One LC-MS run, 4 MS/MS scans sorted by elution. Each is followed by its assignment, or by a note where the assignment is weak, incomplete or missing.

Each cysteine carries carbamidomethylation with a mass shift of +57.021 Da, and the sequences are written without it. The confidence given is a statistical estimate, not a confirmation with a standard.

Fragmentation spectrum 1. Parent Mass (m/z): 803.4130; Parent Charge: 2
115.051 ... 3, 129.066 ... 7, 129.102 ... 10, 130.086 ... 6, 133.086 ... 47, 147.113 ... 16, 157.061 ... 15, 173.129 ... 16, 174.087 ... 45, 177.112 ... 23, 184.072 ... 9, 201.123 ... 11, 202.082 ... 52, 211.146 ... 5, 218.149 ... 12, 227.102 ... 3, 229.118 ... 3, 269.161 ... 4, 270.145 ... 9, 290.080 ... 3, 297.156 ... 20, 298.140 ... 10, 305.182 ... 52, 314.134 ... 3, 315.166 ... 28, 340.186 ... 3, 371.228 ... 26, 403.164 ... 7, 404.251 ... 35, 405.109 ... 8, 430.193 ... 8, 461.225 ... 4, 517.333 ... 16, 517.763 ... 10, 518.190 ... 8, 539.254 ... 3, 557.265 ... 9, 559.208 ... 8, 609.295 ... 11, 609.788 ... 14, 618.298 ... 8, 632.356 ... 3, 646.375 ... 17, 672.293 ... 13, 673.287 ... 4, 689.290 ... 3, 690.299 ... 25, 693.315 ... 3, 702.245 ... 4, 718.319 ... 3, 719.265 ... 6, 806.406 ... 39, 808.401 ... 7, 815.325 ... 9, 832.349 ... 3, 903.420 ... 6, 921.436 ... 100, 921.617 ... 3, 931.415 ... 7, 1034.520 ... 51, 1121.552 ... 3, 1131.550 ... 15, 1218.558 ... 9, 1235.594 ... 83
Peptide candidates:
* LSK[Acetyl]NSLDCEIVSAK	moderate
* [Acetyl]-LSKNSLDCEIVSAK	very weak
Too few site-determining ions to place the modification firmly.
Peak identities for the leading candidate: 129.102 -> y1-H2O; 130.086 -> y1-NH3; 147.113 -> y1; 173.129 -> a2; 174.087 -> int(NS-CO); 184.072 -> int(NS-H2O); 201.123 -> b2; 202.082 -> int(NS); 218.149 -> y2; 229.118 -> int(LD); 290.080 -> int(CE); 297.156 -> int(NSL-H2O); 305.182 -> y3; 315.166 -> int(NSL); 371.228 -> b3; 403.164 -> int(CEI); 404.251 -> y4; 405.109 -> int(DCE); 430.193 -> int(NSLD); 461.225 -> y8^2; 517.333 -> y5; 517.763 -> y9^2; 518.190 -> int(LDCE); 609.295 -> y11-H2O^2; 609.788 -> y11-NH3^2; 618.298 -> y11^2; 646.375 -> y6; 806.406 -> y7; 903.420 -> y8-H2O; 921.436 -> y8; 1034.520 -> y9; 1121.552 -> y10; 1218.558 -> y11-NH3; 1235.594 -> y11

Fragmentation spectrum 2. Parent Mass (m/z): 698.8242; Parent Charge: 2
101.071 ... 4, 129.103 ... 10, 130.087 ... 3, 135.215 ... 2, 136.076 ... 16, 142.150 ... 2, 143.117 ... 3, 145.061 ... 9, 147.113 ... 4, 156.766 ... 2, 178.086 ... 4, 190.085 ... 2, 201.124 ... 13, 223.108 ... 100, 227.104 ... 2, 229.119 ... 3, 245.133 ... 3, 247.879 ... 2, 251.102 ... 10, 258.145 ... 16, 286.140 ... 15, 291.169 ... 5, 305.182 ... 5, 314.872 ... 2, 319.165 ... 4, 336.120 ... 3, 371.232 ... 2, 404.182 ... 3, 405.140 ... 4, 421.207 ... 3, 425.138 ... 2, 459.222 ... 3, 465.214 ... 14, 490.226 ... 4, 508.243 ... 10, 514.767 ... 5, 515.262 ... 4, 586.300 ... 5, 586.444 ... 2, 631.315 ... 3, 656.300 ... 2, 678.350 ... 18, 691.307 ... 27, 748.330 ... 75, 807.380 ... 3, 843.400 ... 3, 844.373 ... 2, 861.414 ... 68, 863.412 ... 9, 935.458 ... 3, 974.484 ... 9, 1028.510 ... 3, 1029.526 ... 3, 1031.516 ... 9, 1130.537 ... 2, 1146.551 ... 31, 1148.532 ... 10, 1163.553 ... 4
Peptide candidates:
* SYN[Deamidated]GILGPECGTK	very strong
Peak identities: 129.103 -> y1-H2O; 130.087 -> y1-NH3; 136.076 -> imm Y; 147.113 -> y1; 223.108 -> a2; 227.104 -> int(PE); 251.102 -> b2; 286.140 -> int(N[Deamidated]GI); 305.182 -> y3; 336.120 -> int(YN[Deamidated]G); 405.140 -> b4-H2O; 465.214 -> y4; 631.315 -> b6-H2O; 691.307 -> y6; 748.330 -> y7; 843.400 -> y8-H2O; 861.414 -> y8; 1031.516 -> y10; 1146.551 -> y11

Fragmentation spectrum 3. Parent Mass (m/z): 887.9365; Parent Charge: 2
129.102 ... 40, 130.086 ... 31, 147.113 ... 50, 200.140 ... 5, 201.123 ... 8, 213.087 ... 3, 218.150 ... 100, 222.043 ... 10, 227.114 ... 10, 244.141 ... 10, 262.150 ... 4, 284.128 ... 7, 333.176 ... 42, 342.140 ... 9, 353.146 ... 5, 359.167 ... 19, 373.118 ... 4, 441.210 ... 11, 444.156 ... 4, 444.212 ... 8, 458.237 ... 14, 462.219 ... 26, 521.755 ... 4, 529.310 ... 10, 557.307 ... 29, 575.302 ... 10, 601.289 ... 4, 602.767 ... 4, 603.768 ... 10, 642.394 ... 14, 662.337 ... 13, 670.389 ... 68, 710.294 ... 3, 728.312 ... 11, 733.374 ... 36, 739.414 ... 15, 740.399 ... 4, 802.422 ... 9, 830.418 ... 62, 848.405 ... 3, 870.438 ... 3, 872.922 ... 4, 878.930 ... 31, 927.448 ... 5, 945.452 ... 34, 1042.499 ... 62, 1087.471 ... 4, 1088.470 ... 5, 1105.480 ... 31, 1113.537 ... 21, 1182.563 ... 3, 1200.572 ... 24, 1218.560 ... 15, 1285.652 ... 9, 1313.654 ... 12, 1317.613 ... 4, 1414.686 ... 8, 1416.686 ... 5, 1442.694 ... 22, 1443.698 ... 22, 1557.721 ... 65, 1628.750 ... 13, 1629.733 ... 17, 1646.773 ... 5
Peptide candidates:
* SRDVVICPDASLEDAK	very strong
Peak identities: 129.102 -> y1-H2O; 130.086 -> y1-NH3; 147.113 -> y1; 200.140 -> y2-H2O; 201.123 -> y2-NH3; 213.087 -> int(PD); 218.150 -> y2; 227.114 -> b2-NH3; 244.141 -> b2; 333.176 -> y3; 342.140 -> b3-NH3; 359.167 -> b3; 373.118 -> int(CPD); 441.210 -> b4-NH3; 444.156 -> int(CPDA); 444.212 -> y4-H2O; 458.237 -> b4; 462.219 -> y4; 521.755 -> b9^2; 529.310 -> a5; 557.307 -> b5; 575.302 -> y5; 642.394 -> a6; 662.337 -> y6; 670.389 -> b6; 733.374 -> y7; 802.422 -> a7; 830.418 -> b7; 848.405 -> y8; 878.930 -> parent-H2O^2; 927.448 -> y9-H2O; 945.452 -> y9; 1042.499 -> b9; 1087.471 -> y10-H2O; 1088.470 -> y10-NH3; 1105.480 -> y10; 1113.537 -> b10; 1182.563 -> b11-H2O; 1200.572 -> b11; 1218.560 -> y11; 1285.652 -> a12; 1313.654 -> b12; 1416.686 -> y13; 1442.694 -> b13; 1443.698 -> b13 isotope; 1557.721 -> b14; 1628.750 -> b15

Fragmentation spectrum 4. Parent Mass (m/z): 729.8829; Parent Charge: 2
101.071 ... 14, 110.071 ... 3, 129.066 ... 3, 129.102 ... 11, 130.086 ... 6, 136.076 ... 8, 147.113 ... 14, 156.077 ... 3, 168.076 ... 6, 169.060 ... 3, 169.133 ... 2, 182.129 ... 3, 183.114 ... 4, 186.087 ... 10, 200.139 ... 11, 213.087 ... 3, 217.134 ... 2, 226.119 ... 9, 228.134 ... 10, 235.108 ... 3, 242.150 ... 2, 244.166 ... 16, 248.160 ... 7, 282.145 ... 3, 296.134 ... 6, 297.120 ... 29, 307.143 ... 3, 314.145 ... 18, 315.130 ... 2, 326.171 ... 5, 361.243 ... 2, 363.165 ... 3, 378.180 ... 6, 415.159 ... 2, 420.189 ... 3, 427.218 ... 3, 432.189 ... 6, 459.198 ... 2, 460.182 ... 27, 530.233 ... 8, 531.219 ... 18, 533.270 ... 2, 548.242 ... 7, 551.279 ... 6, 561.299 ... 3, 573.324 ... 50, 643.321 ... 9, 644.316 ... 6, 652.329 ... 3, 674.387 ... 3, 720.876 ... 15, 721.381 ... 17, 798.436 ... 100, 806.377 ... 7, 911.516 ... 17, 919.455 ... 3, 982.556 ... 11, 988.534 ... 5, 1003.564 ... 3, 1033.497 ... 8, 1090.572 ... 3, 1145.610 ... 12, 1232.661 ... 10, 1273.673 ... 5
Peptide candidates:
* QGQYAIPQPDLTK	very strong
Peak identities: 101.071 -> a1; 129.102 -> y1-H2O; 130.086 -> y1-NH3; 136.076 -> imm Y; 147.113 -> y1; 168.076 -> b2-H2O; 169.060 -> b2-NH3; 186.087 -> b2; 213.087 -> int(PD); 226.119 -> int(PQ); 235.108 -> int(YA); 248.160 -> y2; 296.134 -> b3-H2O; 297.120 -> b3-NH3; 314.145 -> b3; 326.171 -> int(PDL); 361.243 -> y3; 363.165 -> int(QYA); 420.189 -> int(GQYA); 427.218 -> int(PDLT); 459.198 -> b4-H2O; 460.182 -> b4-NH3; 530.233 -> b5-H2O; 531.219 -> b5-NH3; 548.242 -> b5; 551.279 -> int(PQPDL); 573.324 -> y5; 643.321 -> b6-H2O; 652.329 -> int(PQPDLT); 720.876 -> parent-H2O^2; 721.381 -> parent-H2O^2 isotope; 798.436 -> y7; 911.516 -> y8; 982.556 -> y9; 1145.610 -> y10; 1273.673 -> y11

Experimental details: Taxon: Homo sapiens. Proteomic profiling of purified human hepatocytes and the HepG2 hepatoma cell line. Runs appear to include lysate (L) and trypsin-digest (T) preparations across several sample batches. Conditions of this sample: method: Q Exactive, LC-MS/MS. Which fragmentation method? HCD.